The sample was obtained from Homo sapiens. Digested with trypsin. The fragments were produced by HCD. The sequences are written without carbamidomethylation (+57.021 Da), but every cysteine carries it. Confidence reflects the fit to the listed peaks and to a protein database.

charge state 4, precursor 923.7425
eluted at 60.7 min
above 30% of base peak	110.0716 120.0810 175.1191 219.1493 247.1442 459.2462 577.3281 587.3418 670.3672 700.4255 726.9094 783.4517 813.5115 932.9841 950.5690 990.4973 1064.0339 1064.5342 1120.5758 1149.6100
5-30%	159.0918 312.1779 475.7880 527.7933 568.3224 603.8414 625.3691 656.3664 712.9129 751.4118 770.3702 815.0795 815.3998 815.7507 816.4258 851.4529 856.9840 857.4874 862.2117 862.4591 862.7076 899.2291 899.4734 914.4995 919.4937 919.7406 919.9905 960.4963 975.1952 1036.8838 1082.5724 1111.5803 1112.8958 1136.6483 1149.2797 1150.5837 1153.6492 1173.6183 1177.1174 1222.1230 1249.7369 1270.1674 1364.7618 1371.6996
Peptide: VFLSHADRKVWLLFDYAEHDLWHIIKFHR [0.99]
Modifications: none
Mass error: +1.2 ppm
Explained intensity: 88%
Bond coverage: 23 of 28
Measured neutral mass: 3690.941 Da
Stretches of unproven order: V1-F2, A6-K9, A17-E18
Identified fragments:
imm. H 110.0716
imm. F 120.0810
imm. W 159.0918
y1+ 175.1191
a2+ 219.1493
b2+ 247.1442
y2+ 312.1779
y3+ 459.2462
y7++ 475.7880
b9++ 527.7933
b10-H2O++ 568.3224
b10++ 577.3281
y4+ 587.3418
y9++ 625.3691
b11++ 670.3672
y5+ 700.4255
b12++ 726.9094
y11++ 751.4118
b13++ 783.4517
y6+ 813.5115
b20+++ 815.0795
y13++ 851.4529
b14++ 856.9840
b14++ iso1 857.4874
y27++++ 862.2117
y27++++ iso1 862.4591
y27++++ iso2 862.7076
b15++ 914.4995
p-NH3++++ 919.4937
p-NH3++++ iso1 919.7406
p-NH3++++ iso2 919.9905
y14++ 932.9841
y7+ 950.5690
y15++ 990.4973
y24+++ 1036.8838
y16++ 1064.0339
y16++ iso1 1064.5342
y25+++ 1082.5724
y26+++ 1111.5803
y17++ 1120.5758
y8+ 1136.6483
y27+++ 1149.2797
y27+++ iso1 1149.6100
b10+ 1153.6492
y18++ 1177.1174
b20++ 1222.1230
y9+ 1249.7369
y19++ 1270.1674
y10+ 1364.7618
b22++ 1371.6996